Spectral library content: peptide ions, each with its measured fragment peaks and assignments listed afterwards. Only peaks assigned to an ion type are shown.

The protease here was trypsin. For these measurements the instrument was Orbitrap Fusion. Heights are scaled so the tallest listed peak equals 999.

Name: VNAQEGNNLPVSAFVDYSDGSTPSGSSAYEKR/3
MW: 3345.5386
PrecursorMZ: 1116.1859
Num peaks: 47
175.1178 65 y1
200.1017 61 AQ internal
214.1176 248 b2
258.1075 50 QE internal
285.1550 155 b3
303.2144 64 y2
314.1463 72 NAQ internal
396.1878 55 b4-NH3
413.2146 109 b4
502.2638 46 PVSAF internal
525.2289 59 b5-NH3
541.2674 181 y10^2
542.2584 131 b5
591.7913 46 y11^2
601.3314 50 PVSAFV internal
663.8174 257 y13^2
721.3284 63 y14^2
753.3836 50 y6
764.8459 63 y15^2
810.3304 78 b8-NH3
827.3620 50 b8
846.3777 124 y16^2
903.8927 116 y17^2
923.4235 173 b9-NH3
940.4478 246 b9
953.4192 55 y18^2
953.9269 90 y18^2 isotope
1026.9620 108 y19^2
1062.4799 73 y20^2
1081.5140 383 y10
1105.9891 119 y21^2
1106.4967 176 y21^2 isotope
1182.5719 71 y11
1195.0419 78 y23-H2O^2
1204.0530 999 y23^2
1260.5927 192 y24^2
1317.6204 99 y25^2
1318.1188 194 y25^2 isotope
1326.6228 419 y13
1374.6354 86 y26^2
1394.6311 61 y27-NH3^2
1403.1515 300 y27^2
1441.6487 130 y14
1459.1637 82 y28-NH3^2
1467.6677 156 y28^2
1528.6958 125 y15
1691.7466 79 y16
Match confidence: 0.99

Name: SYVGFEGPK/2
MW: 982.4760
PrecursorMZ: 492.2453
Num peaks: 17
120.0805 10 imm(F)
129.1019 18 y1-H2O
136.0753 69 imm(Y)
147.1123 12 y1
223.1072 999 a2
226.1545 17 y2-H2O
244.1651 53 y2
251.1022 321 b2
301.1867 145 y3
350.1708 16 b3
367.1977 22 y7^2
412.2188 17 y4-H2O
430.2290 40 y4
577.2965 54 y5
634.3182 524 y6
715.3760 14 y7-H2O
733.3862 667 y7
Match confidence: 0.99

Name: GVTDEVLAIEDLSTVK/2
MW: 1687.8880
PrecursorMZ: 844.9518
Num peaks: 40
147.1119 55 y1
157.0962 69 b2
185.1270 32 LA internal
201.1225 40 VT internal
217.0805 84 TD internal
229.1171 53 EV internal
245.0755 60 DE internal
246.1795 40 y2
258.1436 88 b3
344.1445 71 DEV internal
346.1233 148 TDE internal
347.2280 100 y3
355.1602 59 b4-H2O
373.1708 69 b4
434.2597 177 y4
445.1919 134 VTDE internal
474.2196 63 a5
484.2029 137 b5-H2O
502.2135 184 b5
547.3434 118 y5
573.2848 58 a6
583.2704 122 b6-H2O
601.2825 170 b6
662.3701 156 y6
696.3531 69 b7-H2O
714.3663 118 b7
757.4031 41 a8
767.3900 51 b8-H2O
773.4065 36 y7-H2O
785.4028 147 b8
791.4124 489 y7
898.4844 47 b9
904.4969 665 y8
957.5236 35 y9-H2O
975.5334 999 y9
1088.6167 958 y10
1187.6833 307 y11
1316.7300 77 y12
1431.7545 78 y13
1532.8093 37 y14
Match confidence: 0.99

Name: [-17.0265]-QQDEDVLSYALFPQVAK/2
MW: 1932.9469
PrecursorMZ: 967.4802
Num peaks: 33
212.1038 38 a2
218.1497 83 y2
226.1183 87 PQ internal
228.1339 29 QV internal
240.0971 71 b2
245.0760 135 DE internal
317.2186 100 y3
325.1861 115 PQV internal
342.0938 86 DED-H2O internal
355.1251 171 b3
360.1039 314 DED internal
396.2245 68 PQVA internal
456.1742 47 a4
467.1408 34 b4-NH3
484.1690 176 b4
542.3305 995 y5
581.1844 229 b5-H2O
599.1951 999 b5
670.2632 116 a6
680.2555 42 b6-H2O
689.3987 521 y6
698.2631 769 b6
793.3435 43 b7-H2O
802.4819 165 y7
811.3465 255 b7
873.5190 306 y8
880.3704 77 b8-H2O
898.3779 52 b8
1036.5822 238 y9
1043.4324 122 b9-H2O
1123.6106 420 y10
1132.4810 63 b10
1236.6973 362 y11
Match confidence: 0.99

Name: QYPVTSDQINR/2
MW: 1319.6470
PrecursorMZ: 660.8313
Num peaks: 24
136.0746 57 imm(Y)
169.1325 193 PV-CO internal
173.1274 130 VT-CO internal
175.1181 49 y1
183.1121 42 VT-H2O internal
197.1278 120 PV internal
201.1224 56 VT internal
228.1331 129 IN internal
264.1331 449 a2
274.1176 198 b2-H2O
289.1607 40 y2
292.1283 126 b2
298.1760 55 PVT internal
372.1542 90 b3-NH3
471.2201 43 b4-NH3
506.2648 87 y9-H2O^2
515.2685 373 y9^2
530.3030 157 y4
645.3326 72 y5
651.8240 330 precursor-H2O^2
732.3638 183 y6
833.4108 540 y7
932.4796 88 y8
1029.5305 999 y9
Match confidence: 0.99